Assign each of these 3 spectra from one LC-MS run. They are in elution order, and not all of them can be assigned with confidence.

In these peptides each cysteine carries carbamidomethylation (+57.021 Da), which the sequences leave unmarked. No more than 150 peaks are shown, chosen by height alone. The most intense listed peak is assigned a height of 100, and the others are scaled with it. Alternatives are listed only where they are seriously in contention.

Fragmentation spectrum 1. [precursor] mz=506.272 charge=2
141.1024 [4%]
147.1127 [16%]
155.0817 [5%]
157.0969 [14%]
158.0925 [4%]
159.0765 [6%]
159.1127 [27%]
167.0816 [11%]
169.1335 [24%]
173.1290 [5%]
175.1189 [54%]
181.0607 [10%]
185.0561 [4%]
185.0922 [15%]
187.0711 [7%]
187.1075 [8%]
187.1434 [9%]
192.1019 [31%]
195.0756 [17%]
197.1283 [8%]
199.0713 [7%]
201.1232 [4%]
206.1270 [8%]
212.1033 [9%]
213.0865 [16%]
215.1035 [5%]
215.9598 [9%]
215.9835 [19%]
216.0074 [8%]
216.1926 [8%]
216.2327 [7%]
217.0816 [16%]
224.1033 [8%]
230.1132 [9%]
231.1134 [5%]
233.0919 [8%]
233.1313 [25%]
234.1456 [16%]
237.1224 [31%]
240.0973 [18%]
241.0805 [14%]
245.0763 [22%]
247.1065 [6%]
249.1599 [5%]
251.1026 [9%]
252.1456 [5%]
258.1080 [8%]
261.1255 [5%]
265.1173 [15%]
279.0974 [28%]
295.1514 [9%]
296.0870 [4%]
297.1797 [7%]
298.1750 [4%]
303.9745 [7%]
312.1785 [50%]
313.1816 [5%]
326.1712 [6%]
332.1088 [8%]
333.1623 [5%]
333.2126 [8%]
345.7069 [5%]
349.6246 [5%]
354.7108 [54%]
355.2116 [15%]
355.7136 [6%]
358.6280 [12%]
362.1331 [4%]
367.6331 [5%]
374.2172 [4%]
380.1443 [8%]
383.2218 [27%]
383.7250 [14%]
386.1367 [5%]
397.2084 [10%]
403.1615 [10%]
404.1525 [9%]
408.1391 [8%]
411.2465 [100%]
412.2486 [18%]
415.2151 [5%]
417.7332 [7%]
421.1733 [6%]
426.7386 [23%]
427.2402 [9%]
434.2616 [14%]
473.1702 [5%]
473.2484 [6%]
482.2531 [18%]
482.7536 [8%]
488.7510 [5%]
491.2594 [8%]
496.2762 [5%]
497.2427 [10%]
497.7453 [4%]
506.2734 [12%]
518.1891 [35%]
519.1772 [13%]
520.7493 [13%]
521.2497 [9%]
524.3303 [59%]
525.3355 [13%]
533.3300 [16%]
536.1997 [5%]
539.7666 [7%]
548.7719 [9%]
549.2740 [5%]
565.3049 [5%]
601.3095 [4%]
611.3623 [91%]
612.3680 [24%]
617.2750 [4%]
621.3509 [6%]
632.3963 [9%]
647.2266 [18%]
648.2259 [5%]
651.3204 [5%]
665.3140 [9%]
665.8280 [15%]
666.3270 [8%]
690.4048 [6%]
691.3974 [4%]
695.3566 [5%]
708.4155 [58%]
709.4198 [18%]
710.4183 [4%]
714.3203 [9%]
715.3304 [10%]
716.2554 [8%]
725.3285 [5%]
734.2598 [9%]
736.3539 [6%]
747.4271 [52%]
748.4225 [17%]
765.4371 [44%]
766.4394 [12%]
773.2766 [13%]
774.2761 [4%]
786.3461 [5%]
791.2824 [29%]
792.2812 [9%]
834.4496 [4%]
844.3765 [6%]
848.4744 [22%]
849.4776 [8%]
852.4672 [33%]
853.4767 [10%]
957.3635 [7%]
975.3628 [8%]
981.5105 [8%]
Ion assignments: y1 +K at 147.1127 | y2 +S at 234.1456 | y3 +V at 333.2126 | y4 +T at 434.2616 | y5 +V at 533.3300 | y6 +V at 632.3963 | y7 +D at 747.4271 | y7++ at 374.2172 | y8 +T at 848.4744 | b2 +YT at 265.1173 | b3 +D at 380.1443 | b2-H2O at 247.1065 | b3-H2O at 362.1331 | a2 at 237.1224 | prec++ at 506.2734 | y8 isotope at 849.4776
Best match: YTDVVTVSK
Match probability: 0.90
Modified residues: none; Bonds covered: 8 of 8; From protein: IQ motif containing GTPase activating protein 2 (IQGAP2, A0AAA9TLU6)

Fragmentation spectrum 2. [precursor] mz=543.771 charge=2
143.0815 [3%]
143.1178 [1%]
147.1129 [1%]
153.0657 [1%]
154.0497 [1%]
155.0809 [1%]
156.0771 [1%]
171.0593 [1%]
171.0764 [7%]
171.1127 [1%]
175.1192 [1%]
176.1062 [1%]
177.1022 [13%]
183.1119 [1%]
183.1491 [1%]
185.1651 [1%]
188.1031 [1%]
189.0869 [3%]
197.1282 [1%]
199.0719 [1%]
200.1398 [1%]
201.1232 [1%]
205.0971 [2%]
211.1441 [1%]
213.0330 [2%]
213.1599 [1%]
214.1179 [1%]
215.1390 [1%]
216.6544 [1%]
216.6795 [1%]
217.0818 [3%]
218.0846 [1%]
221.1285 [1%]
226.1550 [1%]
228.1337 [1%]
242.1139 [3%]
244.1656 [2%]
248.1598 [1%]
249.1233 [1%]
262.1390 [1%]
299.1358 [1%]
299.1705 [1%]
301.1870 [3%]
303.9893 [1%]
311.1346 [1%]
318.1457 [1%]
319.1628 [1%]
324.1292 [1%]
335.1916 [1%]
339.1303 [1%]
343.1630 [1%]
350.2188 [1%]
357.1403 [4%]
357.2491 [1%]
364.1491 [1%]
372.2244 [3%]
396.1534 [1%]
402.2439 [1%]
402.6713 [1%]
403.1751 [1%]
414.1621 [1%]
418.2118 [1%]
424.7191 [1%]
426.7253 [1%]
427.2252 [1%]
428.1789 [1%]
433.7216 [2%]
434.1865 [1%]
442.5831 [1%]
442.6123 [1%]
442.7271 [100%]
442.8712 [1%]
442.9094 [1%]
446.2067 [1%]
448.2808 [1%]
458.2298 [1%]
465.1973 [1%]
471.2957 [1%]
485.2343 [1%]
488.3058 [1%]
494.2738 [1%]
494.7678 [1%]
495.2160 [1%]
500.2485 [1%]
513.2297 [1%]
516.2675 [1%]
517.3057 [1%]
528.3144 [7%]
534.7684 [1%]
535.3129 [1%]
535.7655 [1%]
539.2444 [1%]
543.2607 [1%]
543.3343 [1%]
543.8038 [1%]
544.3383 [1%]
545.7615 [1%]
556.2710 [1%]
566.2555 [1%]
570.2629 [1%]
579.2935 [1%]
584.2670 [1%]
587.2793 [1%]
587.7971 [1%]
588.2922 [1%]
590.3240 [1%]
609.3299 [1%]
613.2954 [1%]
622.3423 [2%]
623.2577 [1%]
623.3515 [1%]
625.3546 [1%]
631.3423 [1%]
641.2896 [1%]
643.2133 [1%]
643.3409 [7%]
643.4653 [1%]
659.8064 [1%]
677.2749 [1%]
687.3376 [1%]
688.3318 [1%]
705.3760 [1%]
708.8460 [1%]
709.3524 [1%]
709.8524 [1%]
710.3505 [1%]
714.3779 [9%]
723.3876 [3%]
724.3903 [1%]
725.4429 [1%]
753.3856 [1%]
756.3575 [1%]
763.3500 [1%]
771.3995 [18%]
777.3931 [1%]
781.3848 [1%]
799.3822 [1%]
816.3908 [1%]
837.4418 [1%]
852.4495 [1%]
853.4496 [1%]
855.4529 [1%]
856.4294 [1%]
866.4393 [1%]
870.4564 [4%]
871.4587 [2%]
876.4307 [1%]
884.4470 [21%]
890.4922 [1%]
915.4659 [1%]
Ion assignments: y1 +K at 147.1129 | y2 +T at 248.1598 | y3 +S at 335.1916 | y4 +L at 448.2808 | y5 +S at 535.3129 | y6 +S at 622.3423 | y7 +T at 723.3876 | y8 +F at 870.4564 | y9++ +E at 500.2485 | b2 +SE at 217.0818 | b3 +F at 364.1491 | b4 +T at 465.1973 | y7-H2O at 705.3760 | y8-H2O at 852.4495 | y8-H2O++ at 426.7253 | b2-H2O at 199.0719 | a2 at 189.0869 | prec-H2O++ at 534.7684 | b2 isotope at 218.0846 | y8-H2O++ isotope at 427.2252 | y6 isotope at 623.3515 | y7 isotope at 724.3903 | y8-H2O isotope at 853.4496 | y8 isotope at 871.4587
Best match: SEFTSSLSTK
Match probability: 0.85
Modified residues: none; Bonds covered: 9 of 9; From protein: Protein phosphatase 6 regulatory subunit 3 (PPP6R3, A0A3Q1MMR9)

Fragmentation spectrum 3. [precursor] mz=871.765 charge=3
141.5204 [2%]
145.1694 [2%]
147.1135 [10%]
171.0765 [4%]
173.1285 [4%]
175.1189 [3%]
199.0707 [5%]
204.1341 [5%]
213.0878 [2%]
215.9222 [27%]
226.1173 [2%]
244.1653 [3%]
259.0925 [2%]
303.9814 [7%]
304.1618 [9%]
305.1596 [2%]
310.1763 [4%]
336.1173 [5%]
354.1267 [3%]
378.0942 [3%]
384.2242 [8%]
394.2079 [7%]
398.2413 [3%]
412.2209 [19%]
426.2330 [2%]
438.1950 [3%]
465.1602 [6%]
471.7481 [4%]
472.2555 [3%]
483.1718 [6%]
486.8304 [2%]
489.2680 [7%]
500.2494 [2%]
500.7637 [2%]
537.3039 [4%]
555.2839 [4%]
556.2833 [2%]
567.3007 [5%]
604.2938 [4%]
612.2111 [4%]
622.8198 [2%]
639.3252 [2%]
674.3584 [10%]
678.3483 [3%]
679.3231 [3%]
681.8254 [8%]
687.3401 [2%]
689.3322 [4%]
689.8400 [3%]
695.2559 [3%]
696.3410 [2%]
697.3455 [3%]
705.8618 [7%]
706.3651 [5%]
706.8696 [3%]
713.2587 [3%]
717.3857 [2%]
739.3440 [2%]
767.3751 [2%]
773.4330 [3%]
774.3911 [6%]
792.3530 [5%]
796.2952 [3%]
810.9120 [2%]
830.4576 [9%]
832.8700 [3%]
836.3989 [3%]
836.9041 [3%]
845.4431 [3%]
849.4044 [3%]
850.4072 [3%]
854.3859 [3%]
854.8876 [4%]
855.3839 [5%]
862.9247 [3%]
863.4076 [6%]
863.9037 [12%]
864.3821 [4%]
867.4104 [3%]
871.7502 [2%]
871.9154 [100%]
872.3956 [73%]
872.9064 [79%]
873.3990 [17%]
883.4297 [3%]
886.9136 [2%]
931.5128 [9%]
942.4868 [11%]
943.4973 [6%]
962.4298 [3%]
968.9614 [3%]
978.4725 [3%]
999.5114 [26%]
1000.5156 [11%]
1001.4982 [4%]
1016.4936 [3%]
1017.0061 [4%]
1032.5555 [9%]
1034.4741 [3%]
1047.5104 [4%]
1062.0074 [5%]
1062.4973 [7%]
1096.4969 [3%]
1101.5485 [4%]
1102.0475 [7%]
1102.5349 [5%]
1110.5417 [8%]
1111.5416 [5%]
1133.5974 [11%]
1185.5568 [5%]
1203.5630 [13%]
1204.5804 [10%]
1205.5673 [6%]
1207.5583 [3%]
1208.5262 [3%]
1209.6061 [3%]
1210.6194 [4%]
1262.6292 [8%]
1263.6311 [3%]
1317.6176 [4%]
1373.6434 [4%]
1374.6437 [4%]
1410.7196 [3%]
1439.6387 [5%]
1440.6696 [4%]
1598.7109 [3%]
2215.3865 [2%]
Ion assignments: y1 +K at 147.1135 | y2 +G at 204.1341 | y5 +GLD at 489.2680 | y6 +D at 604.2938 | y7 +L at 717.3857 | y8 +G at 774.3911 | y9 +A at 845.4431 | y10 +P at 942.4868 | y10++ at 471.7481 | y11 +G at 999.5114 | y11++ at 500.2494 | y15 at 1410.7196 | y15++ at 705.8618 | y22++ at 1016.4936 | y24++ +P(ox)G at 1101.5485 | b5 at 412.2209 | b10 at 849.4044 | b14 at 1203.5630 | b16 +P(ox)G at 1373.6434 | y12-NH3 at 1110.5417 | y12-H2O++ at 555.2839 | y15-NH3++ at 697.3455 | b5-H2O at 394.2079 | b14-H2O at 1185.5568 | a5 at 384.2242 | internal GPA at 226.1173 | internal P(ox)GPP(ox)G at 438.1950 | y15++ isotope at 706.3651 | y15++ 2nd isotope at 706.8696 | y10 isotope at 943.4973 | y11 isotope at 1000.5156 | y24++ isotope at 1102.0475 | y12-NH3 isotope at 1111.5416 | b16 isotope at 1374.6437
Best match: GPSGLP(ox)GPP(ox)GPP(ox)GSP(ox)GIQGPAGLDGLDGK
Match probability: 0.35

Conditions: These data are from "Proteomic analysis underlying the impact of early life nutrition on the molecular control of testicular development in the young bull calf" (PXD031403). The sample was taken from Bos taurus. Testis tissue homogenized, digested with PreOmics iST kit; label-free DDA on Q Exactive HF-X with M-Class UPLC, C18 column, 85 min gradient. Experimental condition: material: testes parenchyma. The proteins were cleaved with trypsin. Fragmentation was carried out by HCD.